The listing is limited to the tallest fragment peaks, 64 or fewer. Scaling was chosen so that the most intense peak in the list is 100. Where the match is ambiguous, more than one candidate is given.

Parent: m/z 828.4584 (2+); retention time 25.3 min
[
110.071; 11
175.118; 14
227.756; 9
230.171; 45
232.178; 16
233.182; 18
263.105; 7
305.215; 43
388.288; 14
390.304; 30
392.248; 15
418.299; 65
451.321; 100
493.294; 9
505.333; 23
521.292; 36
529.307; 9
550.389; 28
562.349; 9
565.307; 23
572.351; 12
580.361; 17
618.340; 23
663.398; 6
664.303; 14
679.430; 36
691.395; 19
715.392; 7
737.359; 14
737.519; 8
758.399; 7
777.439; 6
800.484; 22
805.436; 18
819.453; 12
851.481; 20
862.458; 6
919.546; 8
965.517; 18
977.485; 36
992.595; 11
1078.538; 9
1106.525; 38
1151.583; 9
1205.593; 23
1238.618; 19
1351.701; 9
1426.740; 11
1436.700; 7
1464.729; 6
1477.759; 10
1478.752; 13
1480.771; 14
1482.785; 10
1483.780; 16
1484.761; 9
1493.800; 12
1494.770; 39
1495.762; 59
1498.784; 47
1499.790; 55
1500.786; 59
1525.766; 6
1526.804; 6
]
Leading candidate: [+304.2071]-LSGENGDEVK[+304.2071]
How sure: very high
PTMs: a TMTpro tag on the N-terminus and a TMTpro tag on K10
Elemental formula: C58[13C]14H120N14[15N]4O25
Monoisotopic mass: 1654.9023 Da
Mass error: -0.0 ppm
Intensity explained: 43%
Bonds covered: 9 of 9
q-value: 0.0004
Source protein: Cytochrome c oxidase assembly factor 1 homolog (COA1, Q9GZY4)
Taxon: Homo sapiens
Precursor neutral mass: 1654.902 Da
Labelled peaks:
| m/z | ion |
|---|---|
| 305.215 | intact tag |
| 390.304 | a(1) |
| 418.299 | b(1) |
| 451.321 | y(1) |
| 505.333 | b(2) |
| 550.389 | y(2) |
| 562.349 | b(3) |
| 663.398 | a(4) |
| 679.430 | y(3) |
| 691.395 | b(4) |
| 777.439 | y(4)-NH3 |
| 805.436 | b(5) |
| 819.453 | p-H2O(2+) |
| 851.481 | y(5) |
| 862.458 | b(6) |
| 965.517 | y(6) |
| 977.485 | b(7) |
| 1078.538 | a(8) |
| 1106.525 | b(8) |
| 1151.583 | y(8) |
| 1205.593 | b(9) |
| 1238.618 | y(9) |

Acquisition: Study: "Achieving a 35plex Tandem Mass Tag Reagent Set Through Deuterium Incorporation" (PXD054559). This sample is of Homo sapiens origin. Sample conditions: material: cells. The proteins were cleaved with trypsin. How were the ions fragmented? By HCD.